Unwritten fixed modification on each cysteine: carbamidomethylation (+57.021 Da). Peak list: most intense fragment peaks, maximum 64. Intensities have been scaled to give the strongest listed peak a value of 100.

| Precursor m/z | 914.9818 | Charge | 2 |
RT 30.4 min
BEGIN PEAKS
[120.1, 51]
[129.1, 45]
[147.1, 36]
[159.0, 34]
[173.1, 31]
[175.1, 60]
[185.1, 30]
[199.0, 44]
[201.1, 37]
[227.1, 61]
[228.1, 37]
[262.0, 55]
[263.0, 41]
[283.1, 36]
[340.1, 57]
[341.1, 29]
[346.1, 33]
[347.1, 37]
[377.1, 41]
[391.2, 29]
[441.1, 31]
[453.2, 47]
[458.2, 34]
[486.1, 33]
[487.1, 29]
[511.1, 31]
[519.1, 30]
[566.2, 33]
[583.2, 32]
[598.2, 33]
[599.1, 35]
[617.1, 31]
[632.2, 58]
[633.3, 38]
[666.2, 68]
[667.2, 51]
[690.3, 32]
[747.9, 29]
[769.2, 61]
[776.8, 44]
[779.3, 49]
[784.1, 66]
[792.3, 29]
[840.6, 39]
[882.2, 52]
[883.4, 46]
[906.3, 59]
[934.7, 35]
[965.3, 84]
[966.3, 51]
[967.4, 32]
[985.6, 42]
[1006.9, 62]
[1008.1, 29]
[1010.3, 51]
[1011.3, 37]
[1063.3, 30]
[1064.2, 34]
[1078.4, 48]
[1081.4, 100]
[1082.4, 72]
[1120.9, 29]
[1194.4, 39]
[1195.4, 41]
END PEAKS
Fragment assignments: 175.1 y1, 391.2 y3, 519.1 y4, 617.1 b6-H2O, 632.2 y5, 747.9 b7, 769.2 y6, 784.1 y14++, 882.2 y7, 1010.3 y8, 1011.3 y8 M+1, 1081.4 y9, 1082.4 y9 M+1, 1194.4 y10
Candidates, best first: {"FDTASLLAQLHLQTDR": "high"}
Formula: C80H129N23O26 | Error: +0.6 ppm | Matched intensity: 26% | Species: Drosophila melanogaster | Measured neutral mass: 1827.949 Da | Stretches of unproven order: F1-D2, T3-L6, T14-D15

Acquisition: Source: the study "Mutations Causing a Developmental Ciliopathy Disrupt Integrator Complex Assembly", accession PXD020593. The study covers Drosophila melanogaster and Homo sapiens. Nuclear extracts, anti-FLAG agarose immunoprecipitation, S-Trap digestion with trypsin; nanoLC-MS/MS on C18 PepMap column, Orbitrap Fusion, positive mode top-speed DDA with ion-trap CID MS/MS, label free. Conditions of this sample: strain: S2. The peptides result from digestion with trypsin. Acquisition instrument: Orbitrap Fusion. Low-resolution MS/MS; allow 0.5 m/z on fragment masses.